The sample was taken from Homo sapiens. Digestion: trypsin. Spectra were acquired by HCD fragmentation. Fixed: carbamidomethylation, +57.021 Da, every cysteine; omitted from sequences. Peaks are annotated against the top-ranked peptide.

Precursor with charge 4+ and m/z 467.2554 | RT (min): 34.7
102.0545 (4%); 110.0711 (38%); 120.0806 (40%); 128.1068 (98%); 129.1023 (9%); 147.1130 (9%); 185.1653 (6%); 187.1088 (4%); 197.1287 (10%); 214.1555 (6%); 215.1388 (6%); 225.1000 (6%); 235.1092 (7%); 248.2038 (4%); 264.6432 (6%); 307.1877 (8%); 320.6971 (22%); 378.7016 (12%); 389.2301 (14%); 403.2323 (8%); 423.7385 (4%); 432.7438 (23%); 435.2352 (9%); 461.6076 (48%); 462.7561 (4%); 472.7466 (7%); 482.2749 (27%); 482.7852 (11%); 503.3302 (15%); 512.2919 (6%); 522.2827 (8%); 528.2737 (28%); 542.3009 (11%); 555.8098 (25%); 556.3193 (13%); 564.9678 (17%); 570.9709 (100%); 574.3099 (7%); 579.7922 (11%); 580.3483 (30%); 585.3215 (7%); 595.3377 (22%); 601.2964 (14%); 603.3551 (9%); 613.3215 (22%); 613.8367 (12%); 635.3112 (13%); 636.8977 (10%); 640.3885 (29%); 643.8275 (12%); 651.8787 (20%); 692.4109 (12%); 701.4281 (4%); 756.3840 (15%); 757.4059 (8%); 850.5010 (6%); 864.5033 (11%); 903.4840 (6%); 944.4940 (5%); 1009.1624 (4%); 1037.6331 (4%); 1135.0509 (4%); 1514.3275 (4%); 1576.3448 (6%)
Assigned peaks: y_1 (147.1130), y_4 (503.3302), y_5 (640.3885), y_5 2+ (320.6971), y_6 2+ (389.2301), y_7 2+ (432.7438), y_8 2+ (482.2749), y_9 2+ (555.8098), y_10 2+ (613.3215), y_14 3+ (570.9709), b_4 (528.2737), b_4 2+ (264.6432), b_6 (756.3840), b_6 2+ (378.7016), y_1-H2O (129.1023), y_7-H2O 2+ (423.7385), a_1 (128.1068), a_2 (215.1388), prec-H2O 4+ (462.7561), internal VS (187.1088), internal SH (225.1000), E immonium (102.0545), H immonium (110.0711), F immonium (120.0806)
Leading candidate: [+42.0106]-LSRELDFVSHHVRTK
Certainty: 0.99
Modifications: acetylation on the N-terminus
Share of listed intensity explained: 57%
From protein: Nucleobindin-1 (NUCB1, Q02818)
Species: Homo sapiens
Precursor neutral mass: 1864.992 Da
Order taken from the database: S2-E4, V12-T14